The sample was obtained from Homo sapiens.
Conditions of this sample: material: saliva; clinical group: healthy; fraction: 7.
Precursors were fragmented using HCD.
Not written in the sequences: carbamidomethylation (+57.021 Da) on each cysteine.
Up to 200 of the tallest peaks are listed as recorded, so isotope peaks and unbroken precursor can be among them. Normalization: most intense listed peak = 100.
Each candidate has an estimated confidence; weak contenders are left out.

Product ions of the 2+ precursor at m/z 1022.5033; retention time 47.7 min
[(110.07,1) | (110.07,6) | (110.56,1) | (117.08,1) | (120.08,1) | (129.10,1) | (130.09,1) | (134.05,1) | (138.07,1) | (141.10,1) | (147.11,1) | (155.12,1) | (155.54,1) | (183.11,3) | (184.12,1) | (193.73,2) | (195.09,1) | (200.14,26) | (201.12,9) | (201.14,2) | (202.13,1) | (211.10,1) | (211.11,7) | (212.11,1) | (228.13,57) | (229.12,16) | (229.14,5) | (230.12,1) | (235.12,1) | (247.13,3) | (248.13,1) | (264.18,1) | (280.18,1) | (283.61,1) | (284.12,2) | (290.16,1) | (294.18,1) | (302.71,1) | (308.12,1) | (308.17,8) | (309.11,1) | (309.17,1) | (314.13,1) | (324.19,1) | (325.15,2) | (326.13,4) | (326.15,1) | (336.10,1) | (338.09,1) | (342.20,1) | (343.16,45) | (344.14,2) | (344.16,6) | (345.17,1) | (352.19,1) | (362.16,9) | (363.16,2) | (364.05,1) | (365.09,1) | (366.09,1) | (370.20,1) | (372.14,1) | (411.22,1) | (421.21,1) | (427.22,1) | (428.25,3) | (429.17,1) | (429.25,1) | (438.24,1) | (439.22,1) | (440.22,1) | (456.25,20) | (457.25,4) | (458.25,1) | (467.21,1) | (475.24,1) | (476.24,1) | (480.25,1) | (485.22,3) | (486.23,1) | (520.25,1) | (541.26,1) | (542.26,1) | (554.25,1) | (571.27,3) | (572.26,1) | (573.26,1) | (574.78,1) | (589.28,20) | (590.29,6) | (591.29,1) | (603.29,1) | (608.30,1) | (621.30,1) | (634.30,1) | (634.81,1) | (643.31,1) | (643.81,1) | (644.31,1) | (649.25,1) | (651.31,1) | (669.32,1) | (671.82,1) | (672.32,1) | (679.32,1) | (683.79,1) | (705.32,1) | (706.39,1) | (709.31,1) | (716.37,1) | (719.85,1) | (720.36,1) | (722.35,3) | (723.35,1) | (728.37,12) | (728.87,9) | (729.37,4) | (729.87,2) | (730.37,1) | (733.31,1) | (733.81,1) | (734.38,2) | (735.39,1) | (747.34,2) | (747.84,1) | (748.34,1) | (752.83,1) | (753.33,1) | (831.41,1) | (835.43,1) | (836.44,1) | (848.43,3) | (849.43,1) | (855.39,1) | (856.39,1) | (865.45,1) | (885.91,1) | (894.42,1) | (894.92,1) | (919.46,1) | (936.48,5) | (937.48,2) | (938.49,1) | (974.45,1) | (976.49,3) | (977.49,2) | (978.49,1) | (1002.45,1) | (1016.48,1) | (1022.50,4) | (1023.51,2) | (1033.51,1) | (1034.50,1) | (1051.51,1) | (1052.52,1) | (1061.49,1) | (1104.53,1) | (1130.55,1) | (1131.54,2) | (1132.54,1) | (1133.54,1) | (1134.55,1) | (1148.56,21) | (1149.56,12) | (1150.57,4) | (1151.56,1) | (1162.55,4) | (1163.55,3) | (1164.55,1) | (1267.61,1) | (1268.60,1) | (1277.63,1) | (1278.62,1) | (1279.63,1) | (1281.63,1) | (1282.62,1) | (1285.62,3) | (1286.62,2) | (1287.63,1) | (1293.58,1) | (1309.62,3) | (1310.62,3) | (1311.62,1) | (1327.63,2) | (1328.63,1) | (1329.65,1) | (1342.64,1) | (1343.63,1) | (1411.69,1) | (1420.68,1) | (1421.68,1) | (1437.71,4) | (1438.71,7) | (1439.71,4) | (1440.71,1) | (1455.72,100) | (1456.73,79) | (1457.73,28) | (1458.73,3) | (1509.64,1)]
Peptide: (pyro)-QYSVKLGHPDTLNQGEFK
How sure: 0.90
Calculated monoisotopic mass: 2043.0062 Da
Mass error: -6.9 ppm
Matched intensity: 52%
Bonds covered: 12 of 17
From protein: Protein S100-A9 (S100A9, P06702)
Taxon: Homo sapiens
Observed mass: 2042.992 Da
Order taken from the database: Q1-K5, G15-E16
Marked peaks: 147.11 y1 +K; 294.18 y2 +F; 480.25 y4 +GE; 608.30 y5 +Q; 722.35 y6 +N; 835.43 y7 +L; 936.48 y8 +T; 1051.51 y9 +D; 1148.56 y10 +P; 574.78 y10^2; 1285.62 y11 +H; 643.31 y11^2; 1342.64 y12 +G; 671.82 y12^2; 1455.72 y13 +L; 728.37 y13^2; 129.10 y1-H2O; 130.09 y1-NH3; 705.32 y6-NH3; 919.46 y8-NH3; 1130.55 y10-H2O; 1131.54 y10-NH3; 1267.61 y11-H2O; 634.30 y11-H2O^2; 1437.71 y13-H2O; 1438.71 y13-NH3; 719.85 y13-NH3^2; 976.49 b9-NH3; 1022.50 p^2; 308.17 int(LGH); 314.13 int(PDT); 427.22 int(PDTL); 429.17 int(NQGE); 541.26 int(PDTLN); 669.32 int(PDTLNQ); 110.07 immonium H; 120.08 immonium F; 309.17 int(LGH)+i; 542.26 int(PDTLN)+i; 634.81 y11-H2O^2+i; 643.81 y11^2+i; 644.31 y11^2+2i; 672.32 y12^2+i; 723.35 y6+i; 728.87 y13^2+i; 729.37 y13^2+2i; 729.87 y13^2+3i; 836.44 y7+i; 937.48 y8+i; 938.49 y8+2i; 977.49 b9-NH3+i; 978.49 b9-NH3+2i; 1052.52 y9+i; 1132.54 y10-NH3+i; 1133.54 y10-NH3+2i; 1134.55 y10-NH3+3i; 1149.56 y10+i; 1150.57 y10+2i; 1151.56 y10+3i; 1268.60 y11-H2O+i; 1286.62 y11+i; 1343.63 y12+i; 1439.71 y13-NH3+i; 1440.71 y13-NH3+2i; 1456.73 y13+i; 1457.73 y13+2i; 1458.73 y13+3i